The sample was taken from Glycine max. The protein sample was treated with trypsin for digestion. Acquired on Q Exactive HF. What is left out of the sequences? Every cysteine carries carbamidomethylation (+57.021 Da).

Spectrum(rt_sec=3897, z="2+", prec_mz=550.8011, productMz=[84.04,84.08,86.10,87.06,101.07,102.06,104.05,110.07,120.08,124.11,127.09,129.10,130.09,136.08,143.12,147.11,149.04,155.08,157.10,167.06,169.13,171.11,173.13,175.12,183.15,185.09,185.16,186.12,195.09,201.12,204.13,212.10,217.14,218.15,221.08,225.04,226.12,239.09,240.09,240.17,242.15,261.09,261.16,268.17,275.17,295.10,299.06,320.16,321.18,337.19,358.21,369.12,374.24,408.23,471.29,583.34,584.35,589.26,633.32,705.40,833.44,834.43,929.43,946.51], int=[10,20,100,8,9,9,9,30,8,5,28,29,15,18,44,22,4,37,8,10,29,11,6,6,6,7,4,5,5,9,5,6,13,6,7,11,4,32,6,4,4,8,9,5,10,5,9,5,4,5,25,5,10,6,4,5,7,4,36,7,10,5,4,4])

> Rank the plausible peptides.
* GPLSLPSQSSK - 0.99

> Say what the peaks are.
147.11 -> y1; 321.18 -> y3; 633.32 -> y6; 833.44 -> y8; 155.08 -> b2; 268.17 -> b3; 129.10 -> y1-H2O; 130.09 -> y1-NH3; 337.19 -> b4-H2O; 127.09 -> a2; 240.17 -> a3; 84.04 -> imm(Q-NH3); 84.08 -> imm(K-NH3); 86.10 -> imm(L/I); 101.07 -> imm(Q)

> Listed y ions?
y1, y3, y6 and y8.

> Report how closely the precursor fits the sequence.
Theory gives m/z 550.8009; the error is then +0.3 ppm.